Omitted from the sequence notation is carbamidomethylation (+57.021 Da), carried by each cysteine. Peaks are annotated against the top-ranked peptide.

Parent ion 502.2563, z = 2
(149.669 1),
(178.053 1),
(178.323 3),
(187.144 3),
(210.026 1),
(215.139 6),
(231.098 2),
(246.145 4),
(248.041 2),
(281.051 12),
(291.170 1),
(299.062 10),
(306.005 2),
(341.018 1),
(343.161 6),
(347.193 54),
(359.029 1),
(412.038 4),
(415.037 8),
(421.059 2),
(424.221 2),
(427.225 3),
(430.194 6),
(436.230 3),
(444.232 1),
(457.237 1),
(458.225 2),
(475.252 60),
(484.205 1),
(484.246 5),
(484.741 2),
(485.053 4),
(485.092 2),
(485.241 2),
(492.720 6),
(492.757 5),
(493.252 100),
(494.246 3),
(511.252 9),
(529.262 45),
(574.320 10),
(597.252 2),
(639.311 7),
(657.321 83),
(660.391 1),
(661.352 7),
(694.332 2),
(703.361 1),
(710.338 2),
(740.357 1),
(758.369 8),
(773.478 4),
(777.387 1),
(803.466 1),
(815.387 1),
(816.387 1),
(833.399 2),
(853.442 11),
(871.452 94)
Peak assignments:
mz,ion
246.145,y2
347.193,y3
475.252,y4
574.320,y5
661.352,y6
833.399,y8
343.161,b4
430.194,b5
529.262,b6
657.321,b7
758.369,b8
871.452,b9
457.237,y4-H2O
458.225,y4-NH3
815.387,y8-H2O
511.252,b6-H2O
639.311,b7-H2O
740.357,b8-H2O
853.442,b9-H2O
493.252,prec-H2O++
187.144,int. TL-CO
215.139,int. TL
816.387,y8-H2O iso1
Candidates, best first:
- GIGDSVQTLN: 99%
Mods: none
Calculated monoisotopic mass: 1002.4982 Da
Matched intensity: 83%
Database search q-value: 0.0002
Species: Staphylococcus aureus
Order taken from the database: G1-I2, G3-D4

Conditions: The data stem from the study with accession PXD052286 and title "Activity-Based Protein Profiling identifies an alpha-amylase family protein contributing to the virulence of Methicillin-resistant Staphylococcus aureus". The sample derives from Staphylococcus aureus. Experimental condition: strain: USA300 JE2; material: cells; medium: tryptic soy agar with 100 mM MgCl2; time: 24 h growth; extract: streptavidin enrichment of probe-labelled proteins. Proteolysis was carried out with trypsin. Spectra were recorded on LTQ Orbitrap using CID fragmentation.